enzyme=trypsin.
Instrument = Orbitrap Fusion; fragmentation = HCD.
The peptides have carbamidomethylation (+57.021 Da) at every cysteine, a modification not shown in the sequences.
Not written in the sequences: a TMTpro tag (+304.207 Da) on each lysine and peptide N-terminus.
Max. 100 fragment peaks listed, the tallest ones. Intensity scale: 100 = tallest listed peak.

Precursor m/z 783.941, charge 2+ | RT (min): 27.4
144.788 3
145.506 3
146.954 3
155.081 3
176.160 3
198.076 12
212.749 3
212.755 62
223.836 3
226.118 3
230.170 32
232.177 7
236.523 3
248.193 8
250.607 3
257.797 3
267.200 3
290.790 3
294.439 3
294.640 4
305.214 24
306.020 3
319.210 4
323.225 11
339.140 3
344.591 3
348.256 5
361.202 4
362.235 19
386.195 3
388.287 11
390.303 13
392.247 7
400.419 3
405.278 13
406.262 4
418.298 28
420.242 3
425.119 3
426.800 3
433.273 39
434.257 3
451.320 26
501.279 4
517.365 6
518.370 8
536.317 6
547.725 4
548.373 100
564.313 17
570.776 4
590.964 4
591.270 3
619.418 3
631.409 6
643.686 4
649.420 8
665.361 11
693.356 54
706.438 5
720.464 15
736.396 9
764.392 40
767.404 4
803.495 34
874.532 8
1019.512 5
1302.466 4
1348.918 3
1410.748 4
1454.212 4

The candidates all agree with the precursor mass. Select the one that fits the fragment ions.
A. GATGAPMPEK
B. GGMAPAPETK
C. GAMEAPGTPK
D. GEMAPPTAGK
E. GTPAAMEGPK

Which one? C, GAMEAPGTPK. The counts of b and y ions that match are 3 for A, 2 for B, 12 for C, 4 for D and 4 for E.

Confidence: firm
Peak labels: y2 at 548.37 | b4 at 693.36 | b5 at 764.39 | b2 at 433.27 | y5 at 803.50 | y1 at 451.32 | cleaved tag at 305.21 | b1 at 362.24 | b3 at 564.31 | a2 at 405.28 | a4 at 665.36 | a5 at 736.40 | y6 at 874.53 | y3 at 649.42 | a3 at 536.32 | y3-H2O at 631.41 | b8 at 1019.51 | y4 at 706.44 | internal-APG at 226.12 | internal-PG at 155.08